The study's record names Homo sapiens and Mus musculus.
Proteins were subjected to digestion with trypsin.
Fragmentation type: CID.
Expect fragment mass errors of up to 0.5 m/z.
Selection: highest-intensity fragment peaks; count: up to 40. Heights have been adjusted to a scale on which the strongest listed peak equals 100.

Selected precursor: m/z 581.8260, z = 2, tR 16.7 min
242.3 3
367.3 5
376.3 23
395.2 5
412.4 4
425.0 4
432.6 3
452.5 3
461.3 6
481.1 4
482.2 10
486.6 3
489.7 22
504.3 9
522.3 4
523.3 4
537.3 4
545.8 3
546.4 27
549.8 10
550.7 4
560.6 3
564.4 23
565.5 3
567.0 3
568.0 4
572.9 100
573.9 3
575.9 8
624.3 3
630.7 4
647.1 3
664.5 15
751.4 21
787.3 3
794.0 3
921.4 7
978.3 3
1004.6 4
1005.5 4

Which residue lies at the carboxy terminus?
It is lysine (K).

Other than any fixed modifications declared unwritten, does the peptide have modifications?
Yes, report carbamidomethylation on C6 and a TMT 6/10/11-plex tag on K8.

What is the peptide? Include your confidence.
{"QLGLSC[Carbamidomethyl]QK[TMT6plex]": "99%"}

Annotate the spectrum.
572.9 -> p-H2O(2+), 376.3 -> y1, 751.4 -> y4, 664.5 -> y3, 482.2 -> b5-NH3, 504.3 -> y2, 921.4 -> y6, 461.3 -> y6(2+), 395.2 -> b4-NH3, 412.4 -> b4, 242.3 -> b2, 787.3 -> b7